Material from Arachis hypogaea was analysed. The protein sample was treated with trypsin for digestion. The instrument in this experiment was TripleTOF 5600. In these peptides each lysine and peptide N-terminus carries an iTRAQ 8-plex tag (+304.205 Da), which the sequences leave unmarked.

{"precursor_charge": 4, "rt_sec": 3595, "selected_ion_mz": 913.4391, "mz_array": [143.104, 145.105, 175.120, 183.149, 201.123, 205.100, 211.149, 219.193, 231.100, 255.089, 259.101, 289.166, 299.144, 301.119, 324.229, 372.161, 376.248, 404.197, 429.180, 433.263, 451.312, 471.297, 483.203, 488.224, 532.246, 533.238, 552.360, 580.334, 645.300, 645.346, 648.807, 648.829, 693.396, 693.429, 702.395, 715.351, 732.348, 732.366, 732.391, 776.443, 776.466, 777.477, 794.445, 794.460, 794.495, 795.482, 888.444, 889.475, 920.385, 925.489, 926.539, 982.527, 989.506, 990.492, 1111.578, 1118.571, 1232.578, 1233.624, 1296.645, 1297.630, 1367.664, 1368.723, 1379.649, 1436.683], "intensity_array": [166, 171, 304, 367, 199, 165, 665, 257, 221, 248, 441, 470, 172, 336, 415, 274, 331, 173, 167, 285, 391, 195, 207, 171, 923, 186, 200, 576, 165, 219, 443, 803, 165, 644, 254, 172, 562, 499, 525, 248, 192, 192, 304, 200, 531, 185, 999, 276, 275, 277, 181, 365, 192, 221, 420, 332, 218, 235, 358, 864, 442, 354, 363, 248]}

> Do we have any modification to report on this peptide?
The answer is no.

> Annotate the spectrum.
  175.120 y1
  289.166 y2
  324.229 int(PLI)
  376.248 b1
  404.197 y3
  433.263 b2
  471.297 int(PLIF)
  532.246 y4
  580.334 b3
  693.429 b4
  715.351 y6-NH3
  732.366 y6
  776.466 b5-H2O
  777.477 b5-H2O iso1
  794.460 b5
  888.444 y8
  982.527 b7
  989.506 y9
  1111.578 b8
  1232.578 y11
  1296.645 b10
  1379.649 y12
  1436.683 y13

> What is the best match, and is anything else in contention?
{"AGFLTMGENAAPLIFTEFGFDQTGVSIQDNR": "very strong, 99%"}

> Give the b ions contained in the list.
b1, b2, b3, b4, b5, b7, b8 and b10.

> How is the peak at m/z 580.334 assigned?
It is b3 at m/z 580.334: the first 3 residues (AGF), charge 1+.